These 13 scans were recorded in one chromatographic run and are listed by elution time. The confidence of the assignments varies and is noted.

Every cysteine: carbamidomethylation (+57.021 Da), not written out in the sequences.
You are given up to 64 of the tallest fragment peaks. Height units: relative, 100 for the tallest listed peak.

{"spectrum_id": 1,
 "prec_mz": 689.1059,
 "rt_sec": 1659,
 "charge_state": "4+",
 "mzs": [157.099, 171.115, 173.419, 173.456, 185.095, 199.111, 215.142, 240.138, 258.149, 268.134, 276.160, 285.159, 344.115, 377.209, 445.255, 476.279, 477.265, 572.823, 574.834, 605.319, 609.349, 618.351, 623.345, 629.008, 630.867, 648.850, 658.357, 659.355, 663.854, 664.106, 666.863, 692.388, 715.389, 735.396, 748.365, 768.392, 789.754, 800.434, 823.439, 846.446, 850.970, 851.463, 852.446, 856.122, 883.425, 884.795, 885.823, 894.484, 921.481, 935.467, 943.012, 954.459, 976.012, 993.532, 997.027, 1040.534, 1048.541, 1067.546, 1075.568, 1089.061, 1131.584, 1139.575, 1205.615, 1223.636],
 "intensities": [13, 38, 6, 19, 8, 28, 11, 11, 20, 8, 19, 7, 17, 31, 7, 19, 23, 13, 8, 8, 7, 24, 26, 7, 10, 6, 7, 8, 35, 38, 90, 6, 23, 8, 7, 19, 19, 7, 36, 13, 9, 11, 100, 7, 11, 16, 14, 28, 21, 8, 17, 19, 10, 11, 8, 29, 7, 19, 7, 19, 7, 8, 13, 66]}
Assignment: TPSTYETIRPLRN[Deamidated]GVIADYEVTEK (likely); else TPSTYETIRPLR[Deamidated]NGVIADYEVTEK (unlikely)
These differ only in where the modification sits.
Source protein: Cell shape-determining protein MreB (ppx, D5RDX3)
Interpreted peaks for the leading candidate: 276.160: y2 +EK; 377.209: y3 +T; 476.279: y4 +V; 605.319: y5 +E; 768.392: y6 +Y; 883.425: y7 +D; 954.459: y8 +A; 1067.546: y9 +I; 1223.636: y11 +GV; 692.388: y18³⁺; 735.396: y19³⁺ +E; 789.754: y20³⁺ +Y; 823.439: y21³⁺ +T; 852.446: y22³⁺ +S; 884.795: y23³⁺ +P; 663.854: y23⁴⁺; 199.111: b2 +TP; 993.532: b18²⁺; 1139.575: b20²⁺ +YE; 1205.615: y11-H2O; 268.134: b3-H2O; 171.115: a2; 258.149: a3; 157.099: int GV; 185.095: int PS; 215.142: int TI; 664.106: y23⁴⁺ M+1

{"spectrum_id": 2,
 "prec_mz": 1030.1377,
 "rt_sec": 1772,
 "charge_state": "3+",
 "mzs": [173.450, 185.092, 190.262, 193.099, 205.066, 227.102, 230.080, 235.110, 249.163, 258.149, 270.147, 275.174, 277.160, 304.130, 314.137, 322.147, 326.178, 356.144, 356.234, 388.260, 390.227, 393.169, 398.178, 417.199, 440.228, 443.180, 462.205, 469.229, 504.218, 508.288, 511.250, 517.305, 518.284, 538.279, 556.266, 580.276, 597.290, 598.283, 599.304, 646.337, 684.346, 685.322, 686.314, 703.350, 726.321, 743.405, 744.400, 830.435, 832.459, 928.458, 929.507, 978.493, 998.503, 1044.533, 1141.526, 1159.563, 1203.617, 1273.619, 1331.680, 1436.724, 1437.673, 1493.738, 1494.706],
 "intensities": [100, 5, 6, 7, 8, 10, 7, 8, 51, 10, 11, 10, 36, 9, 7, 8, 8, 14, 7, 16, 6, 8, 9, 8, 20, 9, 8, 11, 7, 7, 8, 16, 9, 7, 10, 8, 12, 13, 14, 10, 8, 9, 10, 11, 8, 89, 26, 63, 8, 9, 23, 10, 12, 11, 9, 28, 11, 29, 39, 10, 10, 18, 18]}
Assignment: YIYASSAATYGM[Oxidation]GELGYNDDVSPEELQK selected as M+1 (confident)
Theoretical neutral mass: 3086.3703 Da
Cleavages seen: 16 of 27
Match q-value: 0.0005
Source protein: ADP-L-glycero-D-manno-heptose-6-epimerase (hldD, Q8RIA5)
Residues the ladder does not order: Y1-I2, A7-T9, Y10-Y17, Q27-K28
Interpreted peaks: 275.174: y2 +QK; 388.260: y3 +L; 517.305: y4 +E; 646.337: y5 +E; 743.405: y6 +P; 830.435: y7 +S; 929.507: y8 +V; 1044.533: y9 +D; 1159.563: y10 +D; 580.276: y10²⁺; 1273.619: y11 +N; 277.160: b2 +YI; 440.228: b3 +Y; 511.250: b4 +A; 598.283: b5 +S; 685.322: b6 +S; 928.458: b9 +AAT; 258.149: y2-NH3; 1141.526: y10-H2O; 249.163: a2; 205.066: int GM[Oxidation]; 230.080: int ND; 235.110: int YA; 314.137: int SPE; 443.180: int SPEE

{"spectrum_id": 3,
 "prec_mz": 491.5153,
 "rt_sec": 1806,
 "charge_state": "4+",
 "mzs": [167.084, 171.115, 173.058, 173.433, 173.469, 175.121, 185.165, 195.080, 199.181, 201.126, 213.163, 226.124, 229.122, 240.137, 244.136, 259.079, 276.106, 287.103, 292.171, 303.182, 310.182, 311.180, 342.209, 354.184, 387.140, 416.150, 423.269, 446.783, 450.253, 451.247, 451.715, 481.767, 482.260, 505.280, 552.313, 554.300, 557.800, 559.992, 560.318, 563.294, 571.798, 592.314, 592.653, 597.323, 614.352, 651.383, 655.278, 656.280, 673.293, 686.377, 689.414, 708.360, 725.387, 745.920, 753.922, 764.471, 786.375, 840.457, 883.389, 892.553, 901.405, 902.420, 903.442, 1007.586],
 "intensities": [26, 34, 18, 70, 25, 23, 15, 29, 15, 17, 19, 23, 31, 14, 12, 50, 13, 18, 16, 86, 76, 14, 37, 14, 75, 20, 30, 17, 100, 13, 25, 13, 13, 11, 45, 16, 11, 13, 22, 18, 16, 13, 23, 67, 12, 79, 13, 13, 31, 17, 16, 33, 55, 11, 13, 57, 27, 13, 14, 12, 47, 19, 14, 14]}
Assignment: GLN[Deamidated]GNEKELDKLVEIYK (likely); else GLNGN[Deamidated]EKELDKLVEIYK (unlikely)
Source protein: Biotin synthase (bioB, Q8REU0)
Interpreted peaks for the leading candidate: 310.182: y2 +YK; 423.269: y3 +I; 552.313: y4 +E; 651.383: y5 +V; 764.471: y6 +L; 892.553: y7 +K; 446.783: y7²⁺; 1007.586: y8 +D; 689.414: y11²⁺ +KEL; 753.922: y12²⁺ +E; 171.115: b2 +GL; 292.171: y2-H2O

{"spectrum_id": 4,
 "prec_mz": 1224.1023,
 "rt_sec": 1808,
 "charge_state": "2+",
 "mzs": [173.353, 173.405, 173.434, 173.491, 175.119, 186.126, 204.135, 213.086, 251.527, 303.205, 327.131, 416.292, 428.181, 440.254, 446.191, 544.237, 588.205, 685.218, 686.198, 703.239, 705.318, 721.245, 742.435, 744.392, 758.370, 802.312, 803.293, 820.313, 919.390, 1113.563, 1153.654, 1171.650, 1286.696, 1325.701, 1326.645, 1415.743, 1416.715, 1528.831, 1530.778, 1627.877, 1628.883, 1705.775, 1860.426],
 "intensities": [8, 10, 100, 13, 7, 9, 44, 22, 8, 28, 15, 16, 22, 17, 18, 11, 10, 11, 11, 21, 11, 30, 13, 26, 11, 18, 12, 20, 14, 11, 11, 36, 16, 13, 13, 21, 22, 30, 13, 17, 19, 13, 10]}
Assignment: [Acetyl]-TSNTCDVVLEDCRIPASALVGK (likely)
Interpreted peaks: 204.135: y2 +GK; 303.205: y3 +V; 416.292: y4 +L; 742.435: y8; 1171.650: y11 +CRI; 1286.696: y12 +D; 1415.743: y13 +E; 1528.831: y14 +L; 1627.877: y15 +V; 446.191: b4; 721.245: b6 +CD; 820.313: b7 +V; 919.390: b8 +V; 1705.775: b14; 186.126: y2-H2O; 1153.654: y11-H2O; 213.086: b2-H2O; 327.131: b3-H2O; 428.181: b4-H2O; 588.205: b5-H2O; 703.239: b6-H2O; 802.312: b7-H2O; 803.293: b7-NH3; 440.254: int PASAL; 1628.883: y15 M+1

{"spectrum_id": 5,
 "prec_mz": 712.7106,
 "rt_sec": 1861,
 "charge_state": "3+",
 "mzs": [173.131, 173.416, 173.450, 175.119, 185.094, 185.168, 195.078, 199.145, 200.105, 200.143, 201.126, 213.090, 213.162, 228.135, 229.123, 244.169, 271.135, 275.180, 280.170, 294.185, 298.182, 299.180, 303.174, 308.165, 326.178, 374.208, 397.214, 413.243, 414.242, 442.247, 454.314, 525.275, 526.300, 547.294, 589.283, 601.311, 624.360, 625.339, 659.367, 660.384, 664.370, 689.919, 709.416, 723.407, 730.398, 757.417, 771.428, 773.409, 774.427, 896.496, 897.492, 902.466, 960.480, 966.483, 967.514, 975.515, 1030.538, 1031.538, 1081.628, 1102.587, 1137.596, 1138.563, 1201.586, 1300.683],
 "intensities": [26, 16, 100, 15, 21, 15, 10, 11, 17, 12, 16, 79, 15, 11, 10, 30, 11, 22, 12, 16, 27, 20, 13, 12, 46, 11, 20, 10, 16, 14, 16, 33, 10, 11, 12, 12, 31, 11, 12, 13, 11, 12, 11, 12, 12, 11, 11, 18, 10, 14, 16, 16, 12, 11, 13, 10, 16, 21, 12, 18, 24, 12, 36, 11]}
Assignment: [Delta:H(2)C(2)]-EGLAQVVLVGNQEAIM[Oxidation]HSAK (possible)
Interpreted peaks: 442.247: y4; 589.283: y5 +M[Oxidation]; 773.409: y7 +AI; 1201.586: y11; 213.090: b2 +[Delta:H(2)C(2)]-EG; 326.178: b3 +L; 397.214: b4 +A; 525.275: b5 +Q; 723.407: b7 +VV; 200.143: y2-H2O; 201.126: y2-NH3; 195.078: b2-H2O; 308.165: b3-H2O; 185.094: a2; 298.182: a3

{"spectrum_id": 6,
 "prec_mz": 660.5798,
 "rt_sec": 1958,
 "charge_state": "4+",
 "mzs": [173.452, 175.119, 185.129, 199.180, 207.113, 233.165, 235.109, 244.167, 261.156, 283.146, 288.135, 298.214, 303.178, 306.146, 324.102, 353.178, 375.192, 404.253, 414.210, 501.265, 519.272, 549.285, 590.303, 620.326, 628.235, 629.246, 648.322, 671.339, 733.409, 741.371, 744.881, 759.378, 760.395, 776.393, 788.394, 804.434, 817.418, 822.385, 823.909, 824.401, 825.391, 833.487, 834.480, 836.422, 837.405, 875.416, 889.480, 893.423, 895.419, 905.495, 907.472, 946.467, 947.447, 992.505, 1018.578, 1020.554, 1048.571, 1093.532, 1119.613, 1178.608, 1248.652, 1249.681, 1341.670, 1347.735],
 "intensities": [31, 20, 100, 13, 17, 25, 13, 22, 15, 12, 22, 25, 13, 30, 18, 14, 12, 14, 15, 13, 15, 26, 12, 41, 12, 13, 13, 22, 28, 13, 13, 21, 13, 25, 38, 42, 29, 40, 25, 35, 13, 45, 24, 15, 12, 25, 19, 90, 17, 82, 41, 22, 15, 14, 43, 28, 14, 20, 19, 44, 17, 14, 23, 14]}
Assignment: KCFITN[Deamidated]GAVASFYCITAITDKEK selected as M+1 (probable)
Theoretical neutral mass: 2637.2819 Da
Cleavages seen: 15 of 22
Source protein: Acyl-CoA dehydrogenase, C-terminal domain protein (acdA, D5REL3)
Residues the ladder does not order: C2-I4, T5-G7, T16-A17, K21-K23
Interpreted peaks: 404.253: y3 +KEK; 519.272: y4 +D; 620.326: y5 +T; 733.409: y6 +I; 905.495: y8 +TA; 1018.578: y9 +I; 1178.608: y10 +C; 1341.670: y11 +Y; 671.339: y11²⁺; 744.881: y12²⁺ +F; 788.394: y13²⁺ +S; 823.909: y14²⁺ +A; 837.405: y22³⁺; 549.285: b4; 822.385: b7 +TN[Deamidated]G; 893.423: b8 +A; 501.265: y4-H2O; 1093.532: y20-NH3²⁺; 875.416: b8-H2O; 185.129: int AI; 207.113: int SF-CO; 235.109: int SF; 288.135: int ASF-H2O; 306.146: int ASF; 324.102: int YC

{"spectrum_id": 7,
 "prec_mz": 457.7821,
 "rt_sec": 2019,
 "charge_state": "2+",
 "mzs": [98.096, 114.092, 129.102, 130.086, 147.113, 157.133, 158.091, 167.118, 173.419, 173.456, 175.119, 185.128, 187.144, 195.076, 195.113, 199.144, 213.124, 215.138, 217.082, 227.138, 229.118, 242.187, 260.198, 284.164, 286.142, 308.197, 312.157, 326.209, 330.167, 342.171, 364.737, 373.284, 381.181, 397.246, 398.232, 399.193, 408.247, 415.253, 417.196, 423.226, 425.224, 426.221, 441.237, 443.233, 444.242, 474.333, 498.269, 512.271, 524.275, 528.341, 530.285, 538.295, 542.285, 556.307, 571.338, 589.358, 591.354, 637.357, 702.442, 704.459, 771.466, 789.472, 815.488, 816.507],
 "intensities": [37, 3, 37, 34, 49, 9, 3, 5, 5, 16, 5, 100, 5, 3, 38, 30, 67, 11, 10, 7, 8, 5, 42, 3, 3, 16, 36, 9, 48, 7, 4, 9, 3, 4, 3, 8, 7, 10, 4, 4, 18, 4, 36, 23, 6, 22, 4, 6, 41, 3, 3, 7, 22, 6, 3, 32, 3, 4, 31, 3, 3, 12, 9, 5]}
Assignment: [Delta:H(2)C(2)]-VSLDTLLK (probable)
Theoretical neutral mass: 913.5484 Da
Cleavages seen: 7 of 7
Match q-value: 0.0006
Source protein: Multifunctional fusion protein (msrB, D5RDT2)
Residues the ladder does not order: none
Interpreted peaks: 147.113: y1 +K; 260.198: y2 +L; 373.284: y3 +L; 474.333: y4 +T; 589.358: y5 +D; 702.442: y6 +L; 789.472: y7 +S; 213.124: b2 +[Delta:H(2)C(2)]-VS; 326.209: b3 +L; 441.237: b4 +D; 542.285: b5 +T; 129.102: y1-H2O; 130.086: y1-NH3; 242.187: y2-H2O; 571.338: y5-H2O; 771.466: y7-H2O; 195.113: b2-H2O; 308.197: b3-H2O; 423.226: b4-H2O; 524.275: b5-H2O; 637.357: b6-H2O; 98.096: a1; 185.128: a2; 187.144: int TL-CO; 215.138: int TL; 217.082: int DT; 229.118: int LD; 312.157: int LDT-H2O; 330.167: int LDT; 417.196: int SLDT

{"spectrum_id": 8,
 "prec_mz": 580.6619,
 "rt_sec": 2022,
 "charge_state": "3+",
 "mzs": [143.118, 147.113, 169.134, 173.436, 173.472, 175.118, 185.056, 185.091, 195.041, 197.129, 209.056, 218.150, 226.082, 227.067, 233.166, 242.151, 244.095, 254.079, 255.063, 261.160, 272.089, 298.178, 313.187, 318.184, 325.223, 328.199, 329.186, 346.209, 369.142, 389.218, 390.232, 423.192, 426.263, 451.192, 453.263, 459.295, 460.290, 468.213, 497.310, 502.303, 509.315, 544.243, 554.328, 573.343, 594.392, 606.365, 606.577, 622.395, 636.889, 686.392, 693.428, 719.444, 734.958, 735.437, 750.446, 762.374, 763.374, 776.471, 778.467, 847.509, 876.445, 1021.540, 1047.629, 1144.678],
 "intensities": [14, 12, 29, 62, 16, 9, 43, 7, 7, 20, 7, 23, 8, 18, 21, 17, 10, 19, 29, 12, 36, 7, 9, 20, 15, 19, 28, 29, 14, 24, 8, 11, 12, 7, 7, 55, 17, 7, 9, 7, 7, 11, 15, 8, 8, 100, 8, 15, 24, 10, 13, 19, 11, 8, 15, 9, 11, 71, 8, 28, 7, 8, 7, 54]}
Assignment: [Acetyl]-DNPVKPSLAGLFIQAK (probable)
Theoretical neutral mass: 1738.9618 Da
Cleavages seen: 13 of 15
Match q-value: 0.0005
Residues the ladder does not order: D1-N2, S7-L8
Interpreted peaks: 147.113: y1 +K; 218.150: y2 +A; 346.209: y3 +Q; 459.295: y4 +I; 606.365: y5 +F; 719.444: y6 +L; 776.471: y7 +G; 847.509: y8 +A; 1047.629: y10 +SL; 1144.678: y11 +P; 636.889: y12²⁺ +K; 734.958: y14²⁺ +PV; 272.089: b2 +[Acetyl]-DN; 369.142: b3 +P; 468.213: b4 +V; 1021.540: b10; 328.199: y3-H2O; 329.186: y3-NH3; 254.079: b2-H2O; 255.063: b2-NH3; 762.374: b7-H2O; 763.374: b7-NH3; 876.445: b8-NH3; 244.095: a2; 169.134: int PV-CO; 197.129: int PV; 233.166: int LF-CO; 242.151: int IQ; 261.160: int LF; 298.178: int PSL; 313.187: int KPS; 318.184: int GLF; 325.223: int PVK; 389.218: int FIQ; 502.303: int LFIQ; 509.315: int PVKPS; 622.395: int PVKPSL

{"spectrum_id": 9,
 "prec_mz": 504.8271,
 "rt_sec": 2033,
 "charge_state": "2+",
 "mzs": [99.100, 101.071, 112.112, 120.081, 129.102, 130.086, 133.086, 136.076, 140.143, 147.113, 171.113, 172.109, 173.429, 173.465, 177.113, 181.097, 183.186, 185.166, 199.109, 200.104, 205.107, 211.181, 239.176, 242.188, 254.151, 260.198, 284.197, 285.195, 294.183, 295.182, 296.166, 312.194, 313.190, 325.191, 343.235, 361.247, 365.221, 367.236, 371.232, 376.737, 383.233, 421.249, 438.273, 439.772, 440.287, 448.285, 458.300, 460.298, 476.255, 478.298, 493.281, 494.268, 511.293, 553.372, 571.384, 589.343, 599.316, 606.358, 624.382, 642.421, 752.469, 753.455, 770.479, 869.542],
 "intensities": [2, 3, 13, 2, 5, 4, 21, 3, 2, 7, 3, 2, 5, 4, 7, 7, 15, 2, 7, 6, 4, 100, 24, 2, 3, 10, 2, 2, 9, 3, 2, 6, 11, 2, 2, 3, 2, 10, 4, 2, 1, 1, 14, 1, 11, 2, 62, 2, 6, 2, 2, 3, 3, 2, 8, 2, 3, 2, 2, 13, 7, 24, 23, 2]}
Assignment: [Delta:H(2)C(2)]-IVQALPTIK (probable)
Theoretical neutral mass: 1007.6379 Da
Cleavages seen: 8 of 8
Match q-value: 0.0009
Source protein: Phosphoglycerate kinase (pgk, Q8RFN7)
Residues the ladder does not order: none
Interpreted peaks: 147.113: y1 +K; 260.198: y2 +I; 361.247: y3 +T; 458.300: y4 +P; 571.384: y5 +L; 642.421: y6 +A; 770.479: y7 +Q; 869.542: y8 +V; 239.176: b2 +[Delta:H(2)C(2)]-IV; 367.236: b3 +Q; 438.273: b4 +A; 129.102: y1-H2O; 130.086: y1-NH3; 242.188: y2-H2O; 343.235: y3-H2O; 440.287: y4-H2O; 553.372: y5-H2O; 752.469: y7-H2O; 753.455: y7-NH3; 376.737: y7-H2O²⁺; 421.249: b4-NH3; 112.112: a1; 211.181: a2; 171.113: int PT-CO; 172.109: int QA-CO; 181.097: int PT-H2O; 199.109: int PT; 200.104: int QA; 294.183: int LPT-H2O; 312.194: int LPT; 313.190: int QAL; 383.233: int ALPT; 101.071: Imm-Q

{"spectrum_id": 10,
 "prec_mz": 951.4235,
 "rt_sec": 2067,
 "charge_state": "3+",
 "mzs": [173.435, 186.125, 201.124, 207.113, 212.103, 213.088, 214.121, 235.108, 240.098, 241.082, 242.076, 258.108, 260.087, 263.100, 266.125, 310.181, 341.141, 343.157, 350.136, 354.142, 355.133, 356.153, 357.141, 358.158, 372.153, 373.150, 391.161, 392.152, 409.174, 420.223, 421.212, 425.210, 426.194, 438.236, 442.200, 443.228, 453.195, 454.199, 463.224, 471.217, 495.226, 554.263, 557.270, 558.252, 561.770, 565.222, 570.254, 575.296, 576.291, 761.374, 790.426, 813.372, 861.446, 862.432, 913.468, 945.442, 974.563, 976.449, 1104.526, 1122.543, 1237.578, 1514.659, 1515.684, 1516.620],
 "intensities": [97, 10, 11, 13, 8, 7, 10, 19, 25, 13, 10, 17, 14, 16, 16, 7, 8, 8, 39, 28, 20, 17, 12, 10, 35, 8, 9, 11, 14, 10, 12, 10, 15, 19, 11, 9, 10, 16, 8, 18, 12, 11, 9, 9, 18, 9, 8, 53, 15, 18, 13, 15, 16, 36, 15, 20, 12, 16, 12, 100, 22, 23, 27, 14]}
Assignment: [Acetyl]-TNNVELSFDFEGGYDPYTWHQYK (likely)
Interpreted peaks: 310.181: y2 +YK; 438.236: y3 +Q; 575.296: y4 +H; 761.374: y5 +W; 862.432: y6 +T; 1122.543: y8 +PY; 561.770: y8²⁺; 1237.578: y9 +D; 1514.659: y12 +GGY; 258.108: b2 +[Acetyl]-TN; 372.153: b3 +N; 471.217: b4 +V; 420.223: y3-H2O; 421.212: y3-NH3; 1104.526: y8-H2O; 240.098: b2-H2O; 241.082: b2-NH3; 354.142: b3-H2O; 454.199: b4-NH3; 443.228: a4; 186.125: int NV-CO; 201.124: int LS; 207.113: int SF-CO; 213.088: int DP; 214.121: int NV; 235.108: int SF; 266.125: int HQ; 350.136: int SFD; 391.161: int FEGG; 813.372: int PYTWHQ

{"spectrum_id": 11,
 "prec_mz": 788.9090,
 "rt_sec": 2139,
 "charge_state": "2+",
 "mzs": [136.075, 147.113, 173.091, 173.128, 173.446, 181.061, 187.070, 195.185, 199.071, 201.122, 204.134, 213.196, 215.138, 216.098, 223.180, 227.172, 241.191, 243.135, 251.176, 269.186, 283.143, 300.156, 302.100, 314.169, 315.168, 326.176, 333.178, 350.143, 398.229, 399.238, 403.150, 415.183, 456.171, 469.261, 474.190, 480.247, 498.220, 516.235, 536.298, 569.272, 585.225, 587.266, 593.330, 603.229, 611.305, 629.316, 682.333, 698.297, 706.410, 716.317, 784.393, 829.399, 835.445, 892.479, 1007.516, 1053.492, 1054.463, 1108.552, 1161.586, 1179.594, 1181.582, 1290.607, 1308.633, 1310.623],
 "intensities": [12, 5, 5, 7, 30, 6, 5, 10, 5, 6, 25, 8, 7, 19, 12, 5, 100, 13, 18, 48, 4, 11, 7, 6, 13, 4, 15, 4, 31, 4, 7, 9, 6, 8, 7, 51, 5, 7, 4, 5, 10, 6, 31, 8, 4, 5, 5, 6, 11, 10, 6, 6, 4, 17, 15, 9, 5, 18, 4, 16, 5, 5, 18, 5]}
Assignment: [Acetyl]-LLEATDGEIIFEGK (possible); else [Acetyl]-LLEATDGEILFEGK (possible)
Mass alone cannot separate the I and L versions.
Interpreted peaks for the leading candidate: 147.113: y1 +K; 204.134: y2 +G; 333.178: y3 +E; 480.247: y4 +F; 593.330: y5 +I; 706.410: y6 +I; 835.445: y7 +E; 892.479: y8 +G; 1007.516: y9 +D; 1108.552: y10 +T; 1179.594: y11 +A; 1308.633: y12 +E; 269.186: b2 +[Acetyl]-LL; 398.229: b3 +E; 469.261: b4 +A; 315.168: y3-H2O; 1161.586: y11-H2O; 1290.607: y12-H2O; 251.176: b2-H2O; 241.191: a2; 173.091: int AT; 187.070: int GE; 215.138: int LE-CO; 243.135: int LE; 300.156: int GEI; 302.100: int DGE; 314.169: int LEA; 403.150: int TDGE; 415.183: int DGEI

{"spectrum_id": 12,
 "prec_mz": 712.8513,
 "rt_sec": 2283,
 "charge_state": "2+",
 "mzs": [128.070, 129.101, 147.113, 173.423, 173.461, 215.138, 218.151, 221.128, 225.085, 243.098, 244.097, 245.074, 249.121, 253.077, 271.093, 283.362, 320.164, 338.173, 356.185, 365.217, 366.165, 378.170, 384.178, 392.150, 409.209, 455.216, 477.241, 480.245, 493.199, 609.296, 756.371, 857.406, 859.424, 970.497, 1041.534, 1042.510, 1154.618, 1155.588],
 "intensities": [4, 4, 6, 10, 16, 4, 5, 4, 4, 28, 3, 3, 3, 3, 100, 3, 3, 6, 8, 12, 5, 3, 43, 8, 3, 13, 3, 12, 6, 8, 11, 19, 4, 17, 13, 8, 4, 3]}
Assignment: [Delta:H(2)C(2)]-EDLALTFEDFAK (probable)
Theoretical neutral mass: 1423.6871 Da
Cleavages seen: 10 of 11
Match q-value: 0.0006
Source protein: ABC transporter, solute-binding protein (HMPREF0397_0121, D5RA86)
Residues the ladder does not order: E1-D2
Interpreted peaks: 147.113: y1 +K; 218.151: y2 +A; 365.217: y3 +F; 480.245: y4 +D; 609.296: y5 +E; 756.371: y6 +F; 857.406: y7 +T; 970.497: y8 +L; 1041.534: y9 +A; 1154.618: y10 +L; 271.093: b2 +[Delta:H(2)C(2)]-ED; 384.178: b3 +L; 455.216: b4 +A; 129.101: y1-H2O; 477.241: y8-NH3²⁺; 366.165: b3-H2O; 128.070: a1; 243.098: a2; 356.185: a3; 215.138: int LT; 378.170: int TFE; 392.150: int FED

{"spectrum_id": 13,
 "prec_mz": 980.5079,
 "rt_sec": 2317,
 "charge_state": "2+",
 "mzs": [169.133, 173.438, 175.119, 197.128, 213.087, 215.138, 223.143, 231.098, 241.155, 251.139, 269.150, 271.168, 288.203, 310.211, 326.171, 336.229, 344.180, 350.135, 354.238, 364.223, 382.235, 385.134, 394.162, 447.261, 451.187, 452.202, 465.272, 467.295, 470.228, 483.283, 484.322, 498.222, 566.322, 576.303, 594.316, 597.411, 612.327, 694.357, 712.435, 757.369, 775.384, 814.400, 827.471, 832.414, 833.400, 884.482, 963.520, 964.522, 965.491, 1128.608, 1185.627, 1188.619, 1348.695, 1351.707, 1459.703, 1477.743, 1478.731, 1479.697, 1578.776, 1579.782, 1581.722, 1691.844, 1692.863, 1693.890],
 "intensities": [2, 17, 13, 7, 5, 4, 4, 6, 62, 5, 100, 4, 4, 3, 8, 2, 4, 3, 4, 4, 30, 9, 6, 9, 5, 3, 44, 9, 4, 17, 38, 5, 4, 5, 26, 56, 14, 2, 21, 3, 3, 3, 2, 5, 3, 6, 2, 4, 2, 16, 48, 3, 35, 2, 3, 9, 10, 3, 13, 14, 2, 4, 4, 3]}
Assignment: [Delta:H(2)C(2)]-ELLTEYGFPGDDIPVIR (probable)
Theoretical neutral mass: 1958.9989 Da
Cleavages seen: 13 of 16
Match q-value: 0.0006
Source protein: Elongation factor Tu (tuf, Q8R603)
Residues the ladder does not order: E1-L2, F8-P9, P14-V15
Interpreted peaks: 175.119: y1 +R; 288.203: y2 +I; 484.322: y4 +PV; 597.411: y5 +I; 712.435: y6 +D; 827.471: y7 +D; 884.482: y8 +G; 1128.608: y10 +FP; 1185.627: y11 +G; 1348.695: y12 +Y; 1477.743: y13 +E; 1578.776: y14 +T; 1691.844: y15 +L; 269.150: b2 +[Delta:H(2)C(2)]-EL; 382.235: b3 +L; 483.283: b4 +T; 612.327: b5 +E; 775.384: b6 +Y; 832.414: b7 +G; 467.295: y4-NH3; 963.520: y9-H2O; 964.522: y9-NH3; 1459.703: y13-H2O; 251.139: b2-H2O; 364.223: b3-H2O; 465.272: b4-H2O; 594.316: b5-H2O; 757.369: b6-H2O; 814.400: b7-H2O; 241.155: a2; 354.238: a3; 169.133: int PV-CO; 197.128: int PV; 213.087: int TE-H2O; 215.138: int LT; 231.098: int TE; 310.211: int IPV; 326.171: int DIP; 344.180: int LTE; 350.135: int EYG; 385.134: int PGDD; 394.162: int TEY; 498.222: int PGDDI; 1579.782: y14 M+1

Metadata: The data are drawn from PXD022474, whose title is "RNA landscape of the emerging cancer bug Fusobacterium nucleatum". Taxon: Fusobacterium nucleatum subsp. nucleatum ATCC 23726. Sample details: strain: ATCC 23726. The peptides result from digestion with trypsin. Measured on Orbitrap Fusion (HCD).